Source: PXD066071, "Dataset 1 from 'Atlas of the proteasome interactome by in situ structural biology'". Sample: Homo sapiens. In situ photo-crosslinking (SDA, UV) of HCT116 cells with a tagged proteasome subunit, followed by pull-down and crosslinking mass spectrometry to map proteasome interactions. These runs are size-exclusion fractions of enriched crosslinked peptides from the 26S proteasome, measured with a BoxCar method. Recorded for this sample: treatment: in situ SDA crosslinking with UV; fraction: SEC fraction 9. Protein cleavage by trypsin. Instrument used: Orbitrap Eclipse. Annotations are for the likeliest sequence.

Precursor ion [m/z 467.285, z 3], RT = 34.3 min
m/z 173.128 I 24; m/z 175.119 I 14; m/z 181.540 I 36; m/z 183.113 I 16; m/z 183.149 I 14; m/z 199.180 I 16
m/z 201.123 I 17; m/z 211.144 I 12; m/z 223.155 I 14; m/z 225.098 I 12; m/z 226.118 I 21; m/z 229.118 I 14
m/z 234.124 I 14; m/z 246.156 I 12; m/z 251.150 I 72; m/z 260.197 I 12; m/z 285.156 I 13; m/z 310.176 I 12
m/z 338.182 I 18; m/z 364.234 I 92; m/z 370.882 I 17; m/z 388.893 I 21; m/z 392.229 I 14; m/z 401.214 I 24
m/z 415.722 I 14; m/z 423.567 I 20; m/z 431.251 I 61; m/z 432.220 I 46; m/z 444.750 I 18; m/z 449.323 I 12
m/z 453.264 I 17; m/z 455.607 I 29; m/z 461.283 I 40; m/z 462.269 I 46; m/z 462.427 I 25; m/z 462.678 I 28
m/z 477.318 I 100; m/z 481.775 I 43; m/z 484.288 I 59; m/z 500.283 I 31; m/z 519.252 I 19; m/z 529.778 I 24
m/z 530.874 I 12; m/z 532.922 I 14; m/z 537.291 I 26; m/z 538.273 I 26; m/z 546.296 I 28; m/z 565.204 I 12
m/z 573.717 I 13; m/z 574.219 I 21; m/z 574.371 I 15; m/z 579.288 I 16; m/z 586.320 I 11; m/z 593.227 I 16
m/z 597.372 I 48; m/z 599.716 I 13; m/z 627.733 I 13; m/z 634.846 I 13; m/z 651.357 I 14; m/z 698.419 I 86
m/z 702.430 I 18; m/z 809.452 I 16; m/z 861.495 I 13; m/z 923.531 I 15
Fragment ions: y_2 (260.20) | y_4 (484.29) | y_5 (597.37) | y_6 (698.42) | y_8 (923.53) | y_8++ (462.27) | b_2 (251.15) | b_3 (364.23) | b_4 (477.32) | b_5 (574.37) | b_6 (702.43) | y_7-NH3 (809.45) | y_8-H2O++ (453.26) | a_2 (223.16) | a_4 (449.32) | p-H2O+++ (461.28) | internal LS-CO (173.13) | internal LS-H2O (183.11) | internal IP-CO (183.15) | internal LS (201.12) | internal IP (211.14) | internal SH (225.10) | internal PQ (226.12) | internal LSH (338.18)
Best match: LHLIPQTLSHLK (0.99)
Mods: none; Molecular formula: C65H110N18O16; Calculated mass: 1398.8347 Da; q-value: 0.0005; Observed mass: 1398.833 Da; Specificity: one end was not made by the enzyme